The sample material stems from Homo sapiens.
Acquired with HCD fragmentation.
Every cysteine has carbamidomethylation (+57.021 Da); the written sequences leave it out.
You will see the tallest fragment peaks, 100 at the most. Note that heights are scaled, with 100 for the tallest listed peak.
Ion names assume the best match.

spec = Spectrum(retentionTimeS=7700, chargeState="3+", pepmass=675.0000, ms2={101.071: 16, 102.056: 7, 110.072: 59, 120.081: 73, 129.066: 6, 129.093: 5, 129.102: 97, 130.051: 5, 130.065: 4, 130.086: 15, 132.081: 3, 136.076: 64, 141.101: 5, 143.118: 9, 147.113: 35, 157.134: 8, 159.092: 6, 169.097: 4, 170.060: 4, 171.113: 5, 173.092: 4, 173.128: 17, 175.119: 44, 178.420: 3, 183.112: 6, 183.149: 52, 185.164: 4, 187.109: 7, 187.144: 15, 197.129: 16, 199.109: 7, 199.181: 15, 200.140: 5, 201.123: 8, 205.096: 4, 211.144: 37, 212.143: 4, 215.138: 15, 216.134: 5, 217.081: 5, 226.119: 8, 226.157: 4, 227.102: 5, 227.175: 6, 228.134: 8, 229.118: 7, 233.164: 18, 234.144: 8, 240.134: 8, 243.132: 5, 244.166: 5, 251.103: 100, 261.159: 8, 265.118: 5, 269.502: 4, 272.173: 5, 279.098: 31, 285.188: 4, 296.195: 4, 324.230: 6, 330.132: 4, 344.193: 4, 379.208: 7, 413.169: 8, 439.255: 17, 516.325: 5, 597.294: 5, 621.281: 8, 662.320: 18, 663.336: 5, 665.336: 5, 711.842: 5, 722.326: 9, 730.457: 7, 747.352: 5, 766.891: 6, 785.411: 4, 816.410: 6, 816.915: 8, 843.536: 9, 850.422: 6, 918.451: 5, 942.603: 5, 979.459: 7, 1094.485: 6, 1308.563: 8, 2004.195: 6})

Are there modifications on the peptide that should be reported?
The answer is no.

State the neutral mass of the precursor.
From (m/z − 1.00728) × 3 we get 2021.978 Da.

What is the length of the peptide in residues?
18 residues long.

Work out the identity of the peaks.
{"147.113": "y1", "234.144": "y2", "621.281": "y6", "722.326": "y7", "850.422": "y8", "979.459": "y9", "1094.485": "y10", "597.294": "y11++", "816.410": "y15++", "279.098": "b2", "129.102": "y1-H2O", "130.086": "y1-NH3", "216.134": "y2-H2O", "173.092": "y3-H2O++", "251.103": "a2", "324.230": "internal-IPL", "439.255": "internal-PLLD", "102.056": "E immonium", "136.076": "Y immonium", "816.915": "y15++ M+1"}

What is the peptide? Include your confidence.
DYIPLLDVDEKTGNSESK
Confidence: firm
Runners-up: none